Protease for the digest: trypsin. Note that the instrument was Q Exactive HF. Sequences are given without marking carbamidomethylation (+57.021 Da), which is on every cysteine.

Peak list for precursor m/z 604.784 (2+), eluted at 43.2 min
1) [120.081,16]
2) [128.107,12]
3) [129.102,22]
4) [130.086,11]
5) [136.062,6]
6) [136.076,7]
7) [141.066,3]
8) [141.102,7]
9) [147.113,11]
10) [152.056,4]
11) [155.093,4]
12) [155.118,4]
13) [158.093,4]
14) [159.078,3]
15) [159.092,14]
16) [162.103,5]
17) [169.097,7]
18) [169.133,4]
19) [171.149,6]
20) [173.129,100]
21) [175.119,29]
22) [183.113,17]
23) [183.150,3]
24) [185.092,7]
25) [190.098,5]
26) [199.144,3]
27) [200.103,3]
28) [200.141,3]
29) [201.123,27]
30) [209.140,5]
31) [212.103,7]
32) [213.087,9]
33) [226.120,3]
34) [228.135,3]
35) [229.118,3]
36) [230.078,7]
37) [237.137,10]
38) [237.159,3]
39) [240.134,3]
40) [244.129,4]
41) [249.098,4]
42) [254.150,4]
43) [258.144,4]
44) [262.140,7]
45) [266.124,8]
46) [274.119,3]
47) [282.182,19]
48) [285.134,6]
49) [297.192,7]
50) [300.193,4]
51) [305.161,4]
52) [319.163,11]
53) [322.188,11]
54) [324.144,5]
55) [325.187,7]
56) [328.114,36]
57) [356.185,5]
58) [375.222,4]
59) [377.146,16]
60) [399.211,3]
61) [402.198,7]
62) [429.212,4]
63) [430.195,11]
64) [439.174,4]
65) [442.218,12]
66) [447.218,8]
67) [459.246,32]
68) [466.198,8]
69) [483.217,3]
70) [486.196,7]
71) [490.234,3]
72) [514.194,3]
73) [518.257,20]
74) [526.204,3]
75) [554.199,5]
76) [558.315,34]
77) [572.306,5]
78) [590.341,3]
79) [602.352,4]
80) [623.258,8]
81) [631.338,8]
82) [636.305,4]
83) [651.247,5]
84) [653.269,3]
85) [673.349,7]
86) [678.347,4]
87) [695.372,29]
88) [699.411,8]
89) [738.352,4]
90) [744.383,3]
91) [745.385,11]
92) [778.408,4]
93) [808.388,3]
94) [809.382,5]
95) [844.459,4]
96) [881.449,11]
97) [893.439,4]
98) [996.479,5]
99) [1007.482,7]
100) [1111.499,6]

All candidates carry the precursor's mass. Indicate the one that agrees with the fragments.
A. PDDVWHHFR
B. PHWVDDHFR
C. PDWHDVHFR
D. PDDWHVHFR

D = PDDWHVHFR. For the b and y ions, the match counts are 8 for A, 4 for B, 9 for C and 12 for D.

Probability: 99%
Ion assignments: {"120.081": "imm F", "158.093": "y1-NH3", "159.092": "imm W", "175.119": "y1", "185.092": "a2", "213.087": "b2", "305.161": "y2-NH3", "322.188": "y2", "328.114": "b3", "439.174": "DWH internal", "442.218": "y3-NH3", "459.246": "y3", "486.196": "a4", "490.234": "y7-NH3++", "514.194": "b4", "554.199": "DDWH internal", "558.315": "y4", "623.258": "a5", "651.247": "b5", "678.347": "y5-NH3", "695.372": "y5", "881.449": "y6", "996.479": "y7", "1111.499": "y8"}